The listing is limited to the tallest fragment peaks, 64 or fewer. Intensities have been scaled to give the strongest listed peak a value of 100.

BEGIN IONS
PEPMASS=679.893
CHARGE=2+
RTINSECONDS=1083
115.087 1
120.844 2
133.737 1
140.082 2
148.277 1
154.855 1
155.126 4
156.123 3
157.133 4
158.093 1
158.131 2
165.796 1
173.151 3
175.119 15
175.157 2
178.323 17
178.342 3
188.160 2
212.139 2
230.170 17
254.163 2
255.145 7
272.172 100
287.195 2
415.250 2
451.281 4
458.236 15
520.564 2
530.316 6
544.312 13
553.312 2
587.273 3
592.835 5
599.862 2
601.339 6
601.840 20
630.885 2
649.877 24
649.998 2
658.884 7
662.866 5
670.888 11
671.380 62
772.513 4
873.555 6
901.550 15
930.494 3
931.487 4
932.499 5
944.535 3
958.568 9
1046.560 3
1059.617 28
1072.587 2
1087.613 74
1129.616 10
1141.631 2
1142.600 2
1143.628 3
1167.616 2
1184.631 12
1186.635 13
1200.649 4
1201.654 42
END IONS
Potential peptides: {"(tmt)-GQK(tmt)EGEPR": "99%"}
Formula: C52[13C]8H101N15[15N]2O18
Monoisotopic mass: 1357.7720 Da
Explained intensity: 63%
Cleavages seen: 7 of 7
Neutral mass: 1357.771 Da
Fragment assignments:
272.172: y2
1087.613: b6
671.380: prec-NH3(2+)
1059.617: a6
230.170: tag ion
901.550: b4
458.236: y4
175.119: y1
544.312: b6(2+)
670.888: prec-H2O(2+)
958.568: b5
255.145: y2-NH3
873.555: a4
592.835: b7(2+)
772.513: b3
451.281: b4(2+)
944.535: y6
587.273: y5
287.195: b1
415.250: b2
254.163: y2-H2O
1072.587: y7
158.093: y1-NH3

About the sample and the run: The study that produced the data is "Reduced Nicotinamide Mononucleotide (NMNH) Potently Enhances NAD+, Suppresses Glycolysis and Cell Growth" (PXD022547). Sample origin: Homo sapiens. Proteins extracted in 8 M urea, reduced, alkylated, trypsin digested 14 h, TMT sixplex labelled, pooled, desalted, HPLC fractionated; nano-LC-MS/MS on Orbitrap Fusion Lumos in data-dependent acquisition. Experimental condition: material: cultured cells. Proteolysis: trypsin. The spectra come from Orbitrap Fusion Lumos, and fragmentation was by HCD.